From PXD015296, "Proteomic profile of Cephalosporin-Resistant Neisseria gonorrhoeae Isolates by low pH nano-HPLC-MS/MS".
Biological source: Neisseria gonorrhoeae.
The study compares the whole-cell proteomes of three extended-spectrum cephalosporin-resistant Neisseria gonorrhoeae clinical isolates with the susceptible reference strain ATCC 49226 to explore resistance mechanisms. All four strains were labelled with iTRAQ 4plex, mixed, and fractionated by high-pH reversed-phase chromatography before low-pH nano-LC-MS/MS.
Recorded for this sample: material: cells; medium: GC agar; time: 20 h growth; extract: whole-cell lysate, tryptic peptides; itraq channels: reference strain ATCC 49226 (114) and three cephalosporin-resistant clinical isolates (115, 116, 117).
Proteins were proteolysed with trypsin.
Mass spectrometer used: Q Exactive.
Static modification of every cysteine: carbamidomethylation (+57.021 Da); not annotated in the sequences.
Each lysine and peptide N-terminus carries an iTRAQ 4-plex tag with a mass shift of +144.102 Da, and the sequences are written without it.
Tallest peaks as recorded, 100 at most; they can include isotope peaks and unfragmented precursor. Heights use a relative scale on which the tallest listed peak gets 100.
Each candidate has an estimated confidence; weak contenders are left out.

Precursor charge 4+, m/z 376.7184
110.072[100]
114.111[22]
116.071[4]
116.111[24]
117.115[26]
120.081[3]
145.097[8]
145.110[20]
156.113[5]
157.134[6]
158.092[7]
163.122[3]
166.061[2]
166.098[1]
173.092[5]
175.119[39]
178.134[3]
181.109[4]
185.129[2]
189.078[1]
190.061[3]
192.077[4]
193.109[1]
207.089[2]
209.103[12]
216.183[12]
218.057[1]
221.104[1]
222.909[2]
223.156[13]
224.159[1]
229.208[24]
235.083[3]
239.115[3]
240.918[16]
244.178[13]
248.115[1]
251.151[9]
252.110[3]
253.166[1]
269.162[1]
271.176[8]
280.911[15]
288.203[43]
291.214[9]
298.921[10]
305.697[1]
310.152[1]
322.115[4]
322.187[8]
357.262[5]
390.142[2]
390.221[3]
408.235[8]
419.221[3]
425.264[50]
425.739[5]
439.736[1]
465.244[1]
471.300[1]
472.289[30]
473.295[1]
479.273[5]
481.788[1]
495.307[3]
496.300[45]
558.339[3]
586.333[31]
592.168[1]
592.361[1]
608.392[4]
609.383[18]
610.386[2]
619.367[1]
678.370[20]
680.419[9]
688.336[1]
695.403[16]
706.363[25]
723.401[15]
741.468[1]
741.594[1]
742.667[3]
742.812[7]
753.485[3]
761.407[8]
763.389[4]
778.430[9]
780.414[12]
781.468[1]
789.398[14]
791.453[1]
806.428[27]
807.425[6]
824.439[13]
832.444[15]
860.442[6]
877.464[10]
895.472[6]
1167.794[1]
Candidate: VLDNHTALAHIR, very strong
PTMs: only the fixed ones | Elemental formula: C63[13C]3H110N21[15N]O18 | Precursor mass error: +0.4 ppm | Matched intensity: 71% | Cleavages seen: 11 of 11 | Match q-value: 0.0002 | Observed mass: 1502.844 Da | Order not fixed by the main ion series: none
Peaks accounted for: y1 = 175.12, y2 = 288.20, y3 = 425.26, y4 = 496.30, y5 = 609.38, y6 = 680.42, y7 = 781.47, b1 = 244.18, b2 = 357.26, b3 = 472.29, b4 = 586.33, b6 = 824.44, b7 = 895.47, y1-NH3 = 158.09, y2-NH3 = 271.18, y3-NH3 = 408.24, y4-NH3 = 479.27, y5-NH3 = 592.36, b5-NH3 = 706.36, b6-H2O = 806.43, b7-H2O = 877.46, a1 = 216.18, a4 = 558.34, int TA-CO = 145.10, int AL-CO = 157.13, int TA = 173.09, int AH-CO = 181.11, int AL = 185.13, int AH = 209.10, int HT-H2O = 221.10, int HI-CO = 223.16, int HT = 239.12, int HI = 251.15, int NH = 252.11, int HTA = 310.15, int LAH = 322.19, imm H = 110.07, cleaved tag = 145.11, reporter = 114.11, reporter = 116.11, reporter = 117.12, int HI-CO M+1 = 224.16, b3 M+1 = 473.30, y5 M+1 = 610.39, b6-H2O M+1 = 807.43